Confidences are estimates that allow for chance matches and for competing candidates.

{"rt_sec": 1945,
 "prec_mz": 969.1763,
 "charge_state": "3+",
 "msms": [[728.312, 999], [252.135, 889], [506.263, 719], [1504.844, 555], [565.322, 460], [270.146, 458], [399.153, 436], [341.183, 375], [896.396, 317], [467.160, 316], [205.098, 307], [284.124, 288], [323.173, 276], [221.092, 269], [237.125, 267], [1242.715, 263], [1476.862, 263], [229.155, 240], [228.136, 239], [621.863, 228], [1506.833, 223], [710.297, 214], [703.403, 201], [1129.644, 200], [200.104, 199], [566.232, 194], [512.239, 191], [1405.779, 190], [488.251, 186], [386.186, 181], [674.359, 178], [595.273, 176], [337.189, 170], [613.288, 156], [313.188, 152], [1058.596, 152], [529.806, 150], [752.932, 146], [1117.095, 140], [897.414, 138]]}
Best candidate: TKRGSITSVQAIYVPADDLTDPAPATAF, probability 90%
Modified residues: none
Formula: C129H205N33O43
Error: +6.9 ppm
Share of listed intensity explained: 62%
Bond coverage: 8 of 27
Species: Nitrospira moscoviensis
Peptide ends: one end was not made by the enzyme
Residues the ladder does not order: T1-Q10, P15-D21, P22-A23, P24-T26, A27-F28
Peak labels: [(252.135, "PAT-H2O internal"), (506.263, "y5"), (1504.844, "b14"), (565.322, "b11^2"), (270.146, "PAT internal"), (399.153, "PADD internal"), (341.183, "APAT internal"), (284.124, "PAD internal"), (237.125, "y2"), (1242.715, "b12"), (1476.862, "a14"), (621.863, "b12^2"), (703.403, "b13^2"), (1129.644, "b11"), (512.239, "PADDL internal"), (1405.779, "b13"), (488.251, "y5-H2O"), (674.359, "y7"), (337.189, "PAPA internal"), (613.288, "PADDLT internal"), (313.188, "b6-H2O^2"), (1058.596, "b10"), (529.806, "b10^2"), (752.932, "b14^2")]

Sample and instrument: Organism: Nitrospira moscoviensis. Sample conditions: strain: M-1; genome: NZ_CP011801.1; material: cells; medium: NOB mineral salts medium with nitrite; setting: membrane bioreactor, steady state; extract: membrane protein fraction (DDM solubilised). Enzyme: chymotrypsin. Spectra from Q Exactive.